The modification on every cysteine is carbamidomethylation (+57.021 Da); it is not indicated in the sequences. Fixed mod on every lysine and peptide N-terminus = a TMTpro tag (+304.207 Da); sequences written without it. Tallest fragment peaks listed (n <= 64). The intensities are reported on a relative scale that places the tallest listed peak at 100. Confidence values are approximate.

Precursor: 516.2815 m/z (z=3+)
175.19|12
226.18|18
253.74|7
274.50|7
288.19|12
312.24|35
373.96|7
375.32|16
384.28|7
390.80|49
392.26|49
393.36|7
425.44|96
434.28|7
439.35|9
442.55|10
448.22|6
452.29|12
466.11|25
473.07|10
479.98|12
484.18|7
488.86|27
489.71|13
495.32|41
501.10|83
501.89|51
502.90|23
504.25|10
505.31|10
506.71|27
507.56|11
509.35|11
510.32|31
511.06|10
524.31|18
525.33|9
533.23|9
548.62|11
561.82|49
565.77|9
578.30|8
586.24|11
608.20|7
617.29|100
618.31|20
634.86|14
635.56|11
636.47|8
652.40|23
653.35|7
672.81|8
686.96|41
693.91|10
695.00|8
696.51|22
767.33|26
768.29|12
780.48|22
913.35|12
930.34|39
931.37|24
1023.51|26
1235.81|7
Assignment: SPQYS[Formyl]QVIHR (probable)
Elemental formula: C62[13C]7H108N18[15N]2O20
Calculated mass: 1545.8224 Da
Precursor error: +0.2 ppm
Precursor neutral mass: 1545.823 Da
Order not shown by the fragments: P2-Q3
Explained peaks:
mz,ion
617.29,b3
425.44,y3
390.80,b4++
392.26,b1
561.82,b7++
686.96,b9++
930.34,y7
312.24,y2
510.32,prec-H2O+++
767.33,y6
1023.51,b6
466.11,y7++
931.37,y7 isotope
652.40,y5
780.48,b4
524.31,y4
375.32,y6-H2O++
768.29,y6 isotope
175.19,y1
439.35,b5-H2O++
578.30,y9++
393.36,b1 isotope
384.28,y6++
653.35,y5 isotope
1235.81,b8
448.22,b5++

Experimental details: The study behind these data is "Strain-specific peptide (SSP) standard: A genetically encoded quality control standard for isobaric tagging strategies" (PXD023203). The sample analysed here came from Mus musculus. Conditions of this sample: material: liver; mixed channels: liver from 8 mouse strains (129S1/SvImJ, A/J, C57BL/6J, CAST/EiJ, NOD/ShiLtJ, NZO/HlLtJ, PWK/PhJ, WSB/EiJ). Digestion: trypsin. Note that the data were acquired on Orbitrap Eclipse with CID fragmentation. MS2 resolution: low (0.5 m/z tolerance).